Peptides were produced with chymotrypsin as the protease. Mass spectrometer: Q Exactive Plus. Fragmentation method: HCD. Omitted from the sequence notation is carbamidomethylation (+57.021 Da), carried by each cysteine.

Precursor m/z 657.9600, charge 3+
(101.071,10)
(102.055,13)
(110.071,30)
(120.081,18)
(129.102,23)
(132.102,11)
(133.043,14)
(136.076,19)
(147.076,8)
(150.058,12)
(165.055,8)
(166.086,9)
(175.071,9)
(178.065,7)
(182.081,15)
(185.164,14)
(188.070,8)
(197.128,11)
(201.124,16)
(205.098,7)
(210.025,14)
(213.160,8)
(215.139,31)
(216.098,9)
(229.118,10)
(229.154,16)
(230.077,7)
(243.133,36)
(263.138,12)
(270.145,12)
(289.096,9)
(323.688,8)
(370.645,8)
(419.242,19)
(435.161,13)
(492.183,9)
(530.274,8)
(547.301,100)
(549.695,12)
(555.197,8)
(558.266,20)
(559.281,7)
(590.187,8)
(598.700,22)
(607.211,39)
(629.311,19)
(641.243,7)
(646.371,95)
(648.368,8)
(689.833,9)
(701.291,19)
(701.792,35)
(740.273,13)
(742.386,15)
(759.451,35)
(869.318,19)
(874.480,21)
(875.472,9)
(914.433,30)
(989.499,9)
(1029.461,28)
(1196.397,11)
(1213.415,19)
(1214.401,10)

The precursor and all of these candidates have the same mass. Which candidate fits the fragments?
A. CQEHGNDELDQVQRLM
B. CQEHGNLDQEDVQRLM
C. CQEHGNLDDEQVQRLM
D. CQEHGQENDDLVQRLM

Answer D: CQEHGQENDDLVQRLM.

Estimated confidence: 99%
Marked peaks: 150.06 y1, 263.14 y2, 419.24 y3, 547.30 y4, 646.37 y5, 323.69 y5++, 759.45 y6, 874.48 y7, 989.50 y8, 289.10 b2, 555.20 b4, 740.27 b6, 370.65 b6++, 869.32 b7, 435.16 b7++, 492.18 b8++, 549.70 b9++, 1213.42 b10, 607.21 b10++, 530.27 y4-NH3, 1196.40 b10-NH3, 598.70 b10-NH3++, 133.04 a1, 185.16 int(LV-CO), 201.12 int(DL-CO), 213.16 int(LV), 229.12 int(DL), 230.08 int(ND), 101.07 imm Q, 102.06 imm E, 110.07 imm H